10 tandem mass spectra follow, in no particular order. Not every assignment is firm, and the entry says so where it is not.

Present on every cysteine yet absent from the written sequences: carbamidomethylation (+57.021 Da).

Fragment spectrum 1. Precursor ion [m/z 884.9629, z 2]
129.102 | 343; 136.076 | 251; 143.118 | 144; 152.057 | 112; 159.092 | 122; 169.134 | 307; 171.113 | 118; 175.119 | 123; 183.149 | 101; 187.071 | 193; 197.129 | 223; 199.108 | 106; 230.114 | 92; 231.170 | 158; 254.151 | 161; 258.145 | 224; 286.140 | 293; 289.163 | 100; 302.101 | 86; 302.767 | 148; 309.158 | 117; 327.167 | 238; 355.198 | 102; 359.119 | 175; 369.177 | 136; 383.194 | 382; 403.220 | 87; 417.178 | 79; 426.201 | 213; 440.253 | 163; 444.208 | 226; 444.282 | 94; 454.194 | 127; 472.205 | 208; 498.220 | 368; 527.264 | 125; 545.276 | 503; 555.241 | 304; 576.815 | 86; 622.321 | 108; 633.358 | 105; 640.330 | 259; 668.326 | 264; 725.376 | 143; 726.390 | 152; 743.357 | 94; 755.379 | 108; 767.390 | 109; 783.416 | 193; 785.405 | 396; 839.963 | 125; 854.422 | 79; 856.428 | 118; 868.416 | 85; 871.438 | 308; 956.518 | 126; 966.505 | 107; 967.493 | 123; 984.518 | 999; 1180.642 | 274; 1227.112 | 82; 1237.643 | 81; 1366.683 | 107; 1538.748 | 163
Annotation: y2 +IV 231.170; y4 +N(deam)G 403.220; y8 785.405; b5 545.276; b8 +PTQ 871.438; b9 +L 984.518; b11 +PV 1180.642; b12 +G 1237.643; b15 +EN(deam)G 1538.748; y8-H2O 767.390; b5-H2O 527.264; b7-H2O 725.376; b9-H2O 966.505; b9-NH3 967.493; a9 956.518; internal-PVG 254.151; internal-GLD 286.140; internal-GEN(deam) 302.101; internal-PTQ-H2O 309.158; internal-PTQ 327.167; internal-GEN(deam)G 359.119; internal-GLDP 383.194; internal-MGLD 417.178; internal-PTQL 440.253; internal-PVGEN(deam) 498.220; internal-PVGEN(deam)G 555.241
Peptide: KMGLDPTQLPVGEN(deam)GIV
Probability: 99%
Precursor error: +2.0 ppm; Bond coverage: 7 of 16; Precursor neutral mass: 1767.911 Da

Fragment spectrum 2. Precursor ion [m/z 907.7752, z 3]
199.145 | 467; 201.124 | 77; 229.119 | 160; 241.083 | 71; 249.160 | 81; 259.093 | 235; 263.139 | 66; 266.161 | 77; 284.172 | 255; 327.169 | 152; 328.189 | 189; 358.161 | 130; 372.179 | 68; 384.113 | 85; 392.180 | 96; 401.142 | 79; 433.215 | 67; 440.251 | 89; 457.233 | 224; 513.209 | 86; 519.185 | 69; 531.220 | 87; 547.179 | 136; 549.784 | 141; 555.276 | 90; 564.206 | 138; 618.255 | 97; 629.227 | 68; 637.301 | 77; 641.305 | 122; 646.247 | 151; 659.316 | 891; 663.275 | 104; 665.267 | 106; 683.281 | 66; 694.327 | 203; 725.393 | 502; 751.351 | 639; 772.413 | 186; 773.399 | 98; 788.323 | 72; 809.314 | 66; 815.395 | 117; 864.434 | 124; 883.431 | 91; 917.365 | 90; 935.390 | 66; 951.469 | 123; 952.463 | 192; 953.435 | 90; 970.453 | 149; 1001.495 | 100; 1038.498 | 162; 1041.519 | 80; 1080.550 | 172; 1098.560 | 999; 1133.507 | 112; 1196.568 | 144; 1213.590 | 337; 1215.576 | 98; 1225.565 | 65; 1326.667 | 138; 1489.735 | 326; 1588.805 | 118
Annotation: y2 +HK 284.172; y5 +PYD 659.316; y9 1098.560; y9²⁺ 549.784; y10 +D 1213.590; y11 +I 1326.667; y12 +Y 1489.735; y13 +V 1588.805; b2 +VV 199.145; b3 +E 328.189; b4 +E 457.233; b9 970.453; b10 +Y 1133.507; y2-H2O 266.161; y5-H2O 641.305; y7-NH3 883.431; y9-H2O 1080.550; y10-NH3 1196.568; internal-VE-CO 201.124; internal-VE 229.119; internal-EE-H2O 241.083; internal-EE 259.093; internal-YV 263.139; internal-PTQ 327.169; internal-VEE 358.161; internal-EEI 372.179; internal-YID 392.180; internal-N(deam)GNN 401.142; internal-PTQL 440.251; internal-PYDH 513.209
Peptide: VVEEIN(deam)GNNYVYIDPTQLPYDHK
Probability: 80%
Competing matches: VVEEINGNN(deam)YVYIDPTQLPYDHK (10%); VVEEINGN(deam)NYVYIDPTQLPYDHK (5%)
Localization is not certain.
Precursor neutral mass: 2720.304 Da

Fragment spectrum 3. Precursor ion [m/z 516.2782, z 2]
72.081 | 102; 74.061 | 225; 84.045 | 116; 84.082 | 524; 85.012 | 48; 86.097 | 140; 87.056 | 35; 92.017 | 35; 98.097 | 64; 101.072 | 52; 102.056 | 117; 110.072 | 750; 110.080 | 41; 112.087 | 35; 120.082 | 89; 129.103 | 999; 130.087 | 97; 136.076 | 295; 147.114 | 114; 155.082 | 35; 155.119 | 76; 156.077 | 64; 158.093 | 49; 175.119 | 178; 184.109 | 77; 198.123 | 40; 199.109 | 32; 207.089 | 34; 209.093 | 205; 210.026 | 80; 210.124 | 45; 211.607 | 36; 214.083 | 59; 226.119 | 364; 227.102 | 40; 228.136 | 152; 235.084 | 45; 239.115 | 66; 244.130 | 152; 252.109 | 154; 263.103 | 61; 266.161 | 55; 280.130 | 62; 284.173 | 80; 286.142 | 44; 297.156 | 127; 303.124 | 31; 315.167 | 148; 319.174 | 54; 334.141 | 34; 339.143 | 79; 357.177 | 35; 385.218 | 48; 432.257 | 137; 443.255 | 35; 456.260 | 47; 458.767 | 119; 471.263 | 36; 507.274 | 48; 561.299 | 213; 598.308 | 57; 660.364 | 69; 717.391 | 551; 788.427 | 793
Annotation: no ion series assigned
Peptide: unassigned
Precursor neutral mass: 1030.542 Da

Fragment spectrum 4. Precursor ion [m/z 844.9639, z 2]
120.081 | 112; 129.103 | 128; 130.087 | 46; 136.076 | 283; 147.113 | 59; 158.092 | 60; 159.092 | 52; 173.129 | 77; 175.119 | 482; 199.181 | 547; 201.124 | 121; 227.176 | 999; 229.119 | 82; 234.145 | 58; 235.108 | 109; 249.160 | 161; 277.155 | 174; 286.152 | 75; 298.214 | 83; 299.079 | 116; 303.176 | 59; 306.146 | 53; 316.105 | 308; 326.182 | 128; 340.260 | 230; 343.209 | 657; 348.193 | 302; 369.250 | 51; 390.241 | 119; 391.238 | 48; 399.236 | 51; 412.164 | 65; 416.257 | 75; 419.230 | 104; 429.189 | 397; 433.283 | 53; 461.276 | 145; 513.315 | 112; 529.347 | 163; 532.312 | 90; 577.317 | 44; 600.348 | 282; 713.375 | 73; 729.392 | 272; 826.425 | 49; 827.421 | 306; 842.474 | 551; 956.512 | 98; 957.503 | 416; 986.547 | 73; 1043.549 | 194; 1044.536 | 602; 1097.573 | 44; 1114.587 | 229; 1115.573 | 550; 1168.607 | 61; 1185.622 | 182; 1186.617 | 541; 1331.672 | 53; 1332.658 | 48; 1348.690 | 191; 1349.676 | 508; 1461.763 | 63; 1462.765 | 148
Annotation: y1 +R 175.119; y3 +PA 343.209; y5 +GI 513.315; y6 +S 600.348; y7 +E 729.392; y8 +L 842.474; y9 +N(deam) 957.503; y10 +S 1044.536; y11 +A 1115.573; y12 +A 1186.617; y13 +Y 1349.676; y14 +I 1462.765; b2 +LL 227.176; b3 +I 340.260; y1-NH3 158.092; y3-NH3 326.182; y11-H2O 1097.573; y12-H2O 1168.607; y13-H2O 1331.672; y13-NH3 1332.658; a2 199.181; internal-N(deam)L-CO 201.124; internal-N(deam)L 229.119; internal-YA 235.108; internal-IY-CO 249.160; internal-IY 277.155; internal-YAA 306.146; internal-IYA 348.193; internal-LIY 390.241; internal-IYAA 419.230; internal-LIYA 461.276; Y immonium 136.076; internal-LIY+i 391.238
Peptide: LLIYAASN(deam)LESGIPAR
Probability: 99%
Precursor error: -0.7 ppm; Bond coverage: 12 of 15; Precursor neutral mass: 1687.913 Da

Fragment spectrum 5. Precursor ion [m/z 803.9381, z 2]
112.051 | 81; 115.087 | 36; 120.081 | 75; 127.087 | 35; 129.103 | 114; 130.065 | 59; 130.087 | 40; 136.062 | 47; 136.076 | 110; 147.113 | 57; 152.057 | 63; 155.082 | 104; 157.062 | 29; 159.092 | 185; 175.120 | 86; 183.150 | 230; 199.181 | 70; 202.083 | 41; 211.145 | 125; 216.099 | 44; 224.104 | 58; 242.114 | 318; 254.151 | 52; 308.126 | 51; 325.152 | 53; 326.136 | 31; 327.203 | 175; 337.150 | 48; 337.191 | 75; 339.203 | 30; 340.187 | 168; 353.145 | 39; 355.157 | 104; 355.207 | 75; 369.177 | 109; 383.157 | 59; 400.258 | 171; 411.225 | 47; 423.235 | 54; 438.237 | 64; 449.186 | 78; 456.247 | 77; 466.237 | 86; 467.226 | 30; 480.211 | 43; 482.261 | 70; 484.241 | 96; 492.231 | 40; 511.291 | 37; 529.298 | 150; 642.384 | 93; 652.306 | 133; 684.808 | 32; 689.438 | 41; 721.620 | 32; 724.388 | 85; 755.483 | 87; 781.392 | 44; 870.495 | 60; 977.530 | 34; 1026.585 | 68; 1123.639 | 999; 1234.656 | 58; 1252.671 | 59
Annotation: y1 +K 147.113; y4 +GPV 400.258; y5 +E 529.298; y6 +I 642.384; y8 +DI 870.495; y10 +GV 1026.585; y11 +P 1123.639; y12 +Q(deam) 1252.671; b3 +SGP 242.114; b5 +LQ(deam) 484.241; y1-H2O 129.103; y1-NH3 130.087; y5-H2O 511.291; b3-H2O 224.104; b4-H2O 337.191; a5 456.247; internal-GP-CO 127.087; internal-GP 155.082; internal-PL-CO 183.150; internal-PL 211.145; internal-PGV 254.151; internal-PLQ(deam) 340.187; internal-PGVD 369.177; internal-PGVDI 482.261
Peptide: SGPLQ(deam)PGVDIIEGPVK
Probability: 99%
Precursor error: +0.2 ppm; Bond coverage: 9 of 15; Precursor neutral mass: 1605.862 Da

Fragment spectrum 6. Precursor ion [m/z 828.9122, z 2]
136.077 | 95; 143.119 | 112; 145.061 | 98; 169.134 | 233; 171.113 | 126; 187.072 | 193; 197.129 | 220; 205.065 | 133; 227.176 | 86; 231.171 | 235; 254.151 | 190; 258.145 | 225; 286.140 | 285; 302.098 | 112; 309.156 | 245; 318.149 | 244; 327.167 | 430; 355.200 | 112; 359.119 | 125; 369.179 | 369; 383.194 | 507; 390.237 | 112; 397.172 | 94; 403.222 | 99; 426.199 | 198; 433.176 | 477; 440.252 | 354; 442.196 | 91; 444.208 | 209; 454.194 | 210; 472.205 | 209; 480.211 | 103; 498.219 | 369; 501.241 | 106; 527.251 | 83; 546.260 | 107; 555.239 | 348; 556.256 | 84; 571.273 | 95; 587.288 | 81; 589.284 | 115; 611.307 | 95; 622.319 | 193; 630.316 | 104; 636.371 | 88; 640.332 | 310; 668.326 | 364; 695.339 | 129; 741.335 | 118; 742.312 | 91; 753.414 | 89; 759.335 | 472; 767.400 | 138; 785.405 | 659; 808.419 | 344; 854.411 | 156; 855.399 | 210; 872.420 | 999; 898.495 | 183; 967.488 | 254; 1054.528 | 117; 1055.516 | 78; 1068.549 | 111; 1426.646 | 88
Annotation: y2 +IV 231.171; y4 +N(deam)G 403.222; y6 +GE 589.284; y8 +PV 785.405; y9 +L 898.495; b2 +M(ox)G 205.065; b3 +L 318.149; b4 +D 433.176; b7 +PTQ 759.335; b8 +L 872.420; b10 +PV 1068.549; b14 1426.646; y6-H2O 571.273; y8-H2O 767.400; b3-CH4SO 254.151; b4-CH4SO 369.179; b7-CH4SO 695.339; b7-NH3 742.312; b8-CH4SO 808.419; b8-H2O 854.411; b8-NH3 855.399; internal-GLD 286.140; internal-GEN(deam) 302.098; internal-PTQ-H2O 309.156; internal-PTQ 327.167; internal-GEN(deam)G 359.119; internal-GLDP 383.194; internal-PTQL 440.252; internal-DPTQ 442.196; internal-PVGEN(deam) 498.219; internal-PVGEN(deam)G 555.239; internal-PTQLPV 636.371
Peptide: M(ox)GLDPTQLPVGEN(deam)GIV
Probability: 99%
Precursor error: +1.3 ppm; Bond coverage: 8 of 15; Precursor neutral mass: 1655.810 Da

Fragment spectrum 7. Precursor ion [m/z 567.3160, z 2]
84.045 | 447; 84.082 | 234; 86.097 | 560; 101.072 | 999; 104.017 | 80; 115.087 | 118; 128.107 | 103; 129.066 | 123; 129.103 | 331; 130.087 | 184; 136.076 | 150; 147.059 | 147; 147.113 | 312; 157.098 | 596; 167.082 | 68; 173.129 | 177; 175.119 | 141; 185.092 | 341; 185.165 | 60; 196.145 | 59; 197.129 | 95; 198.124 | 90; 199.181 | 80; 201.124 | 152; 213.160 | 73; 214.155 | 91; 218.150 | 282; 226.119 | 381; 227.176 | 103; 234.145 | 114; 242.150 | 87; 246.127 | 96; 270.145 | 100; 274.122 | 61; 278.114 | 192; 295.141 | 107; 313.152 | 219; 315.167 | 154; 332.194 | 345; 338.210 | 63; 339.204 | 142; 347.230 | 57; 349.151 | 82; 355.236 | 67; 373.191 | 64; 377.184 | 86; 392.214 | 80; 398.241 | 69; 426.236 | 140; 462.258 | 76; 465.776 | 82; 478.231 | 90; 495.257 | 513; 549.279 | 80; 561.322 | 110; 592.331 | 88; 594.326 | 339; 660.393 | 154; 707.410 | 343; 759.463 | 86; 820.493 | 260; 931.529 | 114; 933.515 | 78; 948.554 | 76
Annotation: y1 +K 147.113; y2 +A 218.150; y3 +N 332.194; y4 +Y 495.257; y5 +V 594.326; y6 +L 707.410; y7 +L 820.493; y8 +Q 948.554; b2 +SP 185.092; b3 +Q 313.152; b4 +L 426.236; y1-H2O 129.103; y1-NH3 130.087; y2-NH3 201.124; y3-NH3 315.167; y4-NH3 478.231; y8-NH3 931.529; b2-H2O 167.082; b3-H2O 295.141; a2 157.098; a4 398.241; internal-LV-CO 185.165; internal-PQ-CO 198.124; internal-LL-CO 199.181; internal-LV 213.160; internal-QL-CO 214.155; internal-PQ 226.119; internal-LL 227.176; internal-QL 242.150; internal-YN 278.114; internal-PQL 339.204; internal-YNA 349.151; internal-QLL 355.236; internal-VYN 377.184; Q-NH3 immonium 84.045; K-NH3 immonium 84.082; L/I immonium 86.097; Q immonium 101.072; Y immonium 136.076
Peptide: SPQLLVYNAK with an M+1 precursor
Probability: 90%
Bond coverage: 8 of 9; Precursor neutral mass: 1132.617 Da (M+1 peak)

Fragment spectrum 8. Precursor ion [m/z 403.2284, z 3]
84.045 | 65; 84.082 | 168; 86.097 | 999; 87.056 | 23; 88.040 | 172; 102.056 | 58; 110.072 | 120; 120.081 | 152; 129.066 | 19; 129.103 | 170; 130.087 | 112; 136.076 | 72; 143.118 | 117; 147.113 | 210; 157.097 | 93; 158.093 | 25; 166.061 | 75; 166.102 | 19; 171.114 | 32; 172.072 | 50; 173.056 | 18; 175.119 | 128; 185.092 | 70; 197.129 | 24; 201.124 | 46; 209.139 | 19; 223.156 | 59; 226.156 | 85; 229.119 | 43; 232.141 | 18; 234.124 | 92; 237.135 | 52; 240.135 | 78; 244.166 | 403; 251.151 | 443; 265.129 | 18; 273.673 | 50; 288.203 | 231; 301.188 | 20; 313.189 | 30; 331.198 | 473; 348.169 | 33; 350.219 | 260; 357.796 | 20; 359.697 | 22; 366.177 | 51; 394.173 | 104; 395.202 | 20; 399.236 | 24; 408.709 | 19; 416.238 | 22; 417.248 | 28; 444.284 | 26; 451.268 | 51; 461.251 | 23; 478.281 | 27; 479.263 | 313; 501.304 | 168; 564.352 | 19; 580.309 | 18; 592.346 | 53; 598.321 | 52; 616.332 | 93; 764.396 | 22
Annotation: y1 +K 147.113; y2 +P 244.166; y3 +S 331.198; y3²⁺ 166.102; y4 +I 444.284; y5 +G 501.304; y6 +N(deam) 616.332; b2 +LH 251.151; b3 +V 350.219; b4 +E 479.263; b4²⁺ 240.135; b5 +I 592.346; b7 +N(deam)G 764.396; y1-H2O 129.103; y1-NH3 130.087; y2-H2O 226.156; y3-H2O 313.189; y3-H2O²⁺ 157.097; y6-H2O 598.321; b4-H2O 461.251; a2 223.156; a4 451.268; a5 564.352; internal-GI-CO 143.118; internal-GI 171.114; internal-N(deam)G 173.056; internal-SP 185.092; internal-IS 201.124; internal-HV-CO 209.139; internal-VE 229.119; internal-HV 237.135; internal-HVE-H2O 348.169; internal-HVE 366.177; E-H2O immonium 84.045; K-NH3 immonium 84.082; L/I immonium 86.097; E immonium 102.056; H immonium 110.072
Peptide: LHVEIN(deam)GISPK
Probability: 99%
Precursor error: +2.1 ppm; Bond coverage: 9 of 10; Precursor neutral mass: 1206.663 Da

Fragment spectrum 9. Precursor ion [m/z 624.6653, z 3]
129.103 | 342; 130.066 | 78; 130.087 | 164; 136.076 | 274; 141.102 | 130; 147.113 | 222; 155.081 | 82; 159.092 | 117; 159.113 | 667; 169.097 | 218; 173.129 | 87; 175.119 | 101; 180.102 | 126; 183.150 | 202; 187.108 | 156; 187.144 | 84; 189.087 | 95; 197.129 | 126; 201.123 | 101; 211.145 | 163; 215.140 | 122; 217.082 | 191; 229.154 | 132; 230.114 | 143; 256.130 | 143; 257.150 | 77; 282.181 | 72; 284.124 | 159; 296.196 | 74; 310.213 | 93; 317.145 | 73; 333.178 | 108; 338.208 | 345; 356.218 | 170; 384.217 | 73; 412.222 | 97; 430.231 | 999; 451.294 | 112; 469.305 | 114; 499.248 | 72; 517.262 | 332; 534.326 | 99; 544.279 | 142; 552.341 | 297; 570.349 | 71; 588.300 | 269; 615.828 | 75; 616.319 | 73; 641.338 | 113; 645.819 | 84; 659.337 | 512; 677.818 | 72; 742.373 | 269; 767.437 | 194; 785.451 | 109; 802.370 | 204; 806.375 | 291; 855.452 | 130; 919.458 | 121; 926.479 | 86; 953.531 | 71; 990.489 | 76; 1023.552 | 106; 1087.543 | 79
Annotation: y1 +K 147.113; y3 +GQ(deam) 333.178; y4 +P 430.231; y5 +S 517.262; y6 +A 588.300; y8 +MS 806.375; y9 +I 919.458; y10 +A 990.489; y11 +P 1087.543; y11²⁺ 544.279; b3 +Q(deam)IL 356.218; b4 +L 469.305; b5 +T 570.349; b7 +QS 785.451; b9 +PA 953.531; y1-H2O 129.103; y1-NH3 130.087; y2-NH3²⁺ 130.066; y4-H2O 412.222; y5-H2O 499.248; b3-H2O 338.208; b4-H2O 451.294; b5-H2O 552.341; b7-H2O 767.437; a2 215.140; internal-PA-CO 141.102; internal-PG 155.081; internal-PA 169.097; internal-TQ 230.114; internal-SPA 256.130; internal-PAI 282.181; internal-PGQ(deam) 284.124; internal-TQS 317.145
Peptide: Q(deam)ILLTQSPAIMSASPGQ(deam)K
Probability: 99%
Precursor error: +1.6 ppm; Bond coverage: 12 of 17; Precursor neutral mass: 1870.974 Da

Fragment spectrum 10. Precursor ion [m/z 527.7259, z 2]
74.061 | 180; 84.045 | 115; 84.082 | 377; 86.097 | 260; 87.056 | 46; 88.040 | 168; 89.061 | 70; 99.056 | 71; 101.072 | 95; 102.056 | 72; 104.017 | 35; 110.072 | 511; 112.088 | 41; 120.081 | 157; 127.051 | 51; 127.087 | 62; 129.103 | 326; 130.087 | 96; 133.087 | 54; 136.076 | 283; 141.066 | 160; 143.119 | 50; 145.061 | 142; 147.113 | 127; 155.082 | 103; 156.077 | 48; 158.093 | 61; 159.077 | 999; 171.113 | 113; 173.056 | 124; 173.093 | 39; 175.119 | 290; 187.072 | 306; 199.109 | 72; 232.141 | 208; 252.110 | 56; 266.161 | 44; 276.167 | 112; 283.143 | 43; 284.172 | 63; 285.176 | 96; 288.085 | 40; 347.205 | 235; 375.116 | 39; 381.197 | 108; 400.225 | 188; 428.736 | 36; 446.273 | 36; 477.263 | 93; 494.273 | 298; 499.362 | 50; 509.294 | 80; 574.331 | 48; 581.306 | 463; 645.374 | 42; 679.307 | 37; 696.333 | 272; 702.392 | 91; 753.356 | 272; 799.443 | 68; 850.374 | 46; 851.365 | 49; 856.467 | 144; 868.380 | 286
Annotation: y1 +R 175.119; y2 +T 276.167; y3 +A 347.205; y4 +F 494.273; y5 +S 581.306; y6 +N(deam) 696.333; y7 +G 753.356; y8 +N(deam) 868.380; b2 +DA 187.072; y1-NH3 158.093; y6-NH3 679.307; y8-H2O 850.374; a1 88.040; a2 159.077; internal-N(deam)G-CO 145.061; internal-AT-H2O 155.082; internal-N(deam)G 173.056; internal-AT 173.093; internal-N(deam)GN(deam) 288.085; internal-N(deam)GN(deam)S 375.116; T immonium 74.061; R-NH3 immonium 112.088; F immonium 120.081; y8-H2O+i 851.365
Peptide: DAN(deam)GN(deam)SFATR
Probability: 99%
Precursor error: +0.9 ppm; Bond coverage: 8 of 9; Precursor neutral mass: 1053.437 Da

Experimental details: The instrument used was Q Exactive.